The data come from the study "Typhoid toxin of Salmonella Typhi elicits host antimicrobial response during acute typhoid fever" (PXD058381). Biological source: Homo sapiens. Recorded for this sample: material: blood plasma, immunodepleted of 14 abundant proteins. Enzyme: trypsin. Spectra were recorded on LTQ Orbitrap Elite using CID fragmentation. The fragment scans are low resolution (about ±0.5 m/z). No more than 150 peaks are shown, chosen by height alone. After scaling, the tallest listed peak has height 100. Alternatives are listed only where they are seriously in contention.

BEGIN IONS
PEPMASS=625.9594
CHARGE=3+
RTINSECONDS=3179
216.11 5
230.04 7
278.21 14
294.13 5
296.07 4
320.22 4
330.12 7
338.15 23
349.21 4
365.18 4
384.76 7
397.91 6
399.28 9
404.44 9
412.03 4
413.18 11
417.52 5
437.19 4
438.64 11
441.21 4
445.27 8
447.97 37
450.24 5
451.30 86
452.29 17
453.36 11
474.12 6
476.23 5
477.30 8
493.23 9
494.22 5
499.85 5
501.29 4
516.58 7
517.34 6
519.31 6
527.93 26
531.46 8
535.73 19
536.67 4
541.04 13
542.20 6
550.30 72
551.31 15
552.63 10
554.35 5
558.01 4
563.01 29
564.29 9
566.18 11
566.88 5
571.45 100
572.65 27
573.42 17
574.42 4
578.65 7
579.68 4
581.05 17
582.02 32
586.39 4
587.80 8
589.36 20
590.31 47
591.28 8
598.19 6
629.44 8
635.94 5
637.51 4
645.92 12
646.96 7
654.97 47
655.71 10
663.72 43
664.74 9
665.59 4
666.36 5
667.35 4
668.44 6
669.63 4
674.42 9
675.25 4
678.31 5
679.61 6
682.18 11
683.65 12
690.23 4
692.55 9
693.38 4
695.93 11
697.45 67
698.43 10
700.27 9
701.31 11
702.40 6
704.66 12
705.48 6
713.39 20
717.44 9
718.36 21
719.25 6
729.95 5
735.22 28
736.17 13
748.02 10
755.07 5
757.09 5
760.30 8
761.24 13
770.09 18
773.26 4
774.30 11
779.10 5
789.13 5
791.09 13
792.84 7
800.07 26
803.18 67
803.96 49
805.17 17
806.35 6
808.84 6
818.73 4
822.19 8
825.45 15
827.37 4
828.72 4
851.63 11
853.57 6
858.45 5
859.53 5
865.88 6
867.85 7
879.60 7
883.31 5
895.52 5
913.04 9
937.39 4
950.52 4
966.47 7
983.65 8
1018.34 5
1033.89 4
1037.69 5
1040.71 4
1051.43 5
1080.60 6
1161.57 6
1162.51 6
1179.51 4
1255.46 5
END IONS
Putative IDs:
* YNSQNQSNN[+0.9840]QFVLYR (toss-up)
* YNSQNQSN[+0.9840]NQFVLYR (long shot)
* YNSQN[+0.9840]QSNNQFVLYR (long shot)
These differ only in where the modification sits.
Taxon: Homo sapiens | Precursor neutral mass: 1874.856 Da
Assignments (first sequence):
278.21	b2
338.15	y2
365.18	b3
413.18	y6++
451.30	y3
452.29	y3 M+1
493.23	b4
527.93	y8++
550.30	y4
551.31	y4 M+1
571.45	y9++
590.31	b10++
654.97	b11-H2O++
663.72	b11++
692.55	y11++
697.45	y5
698.43	y5 M+1
713.39	b12++
735.22	b6
736.17	b6 M+1
770.09	b13++
800.07	y13++
825.45	y6
851.63	b14++
1051.43	b9
1179.51	b10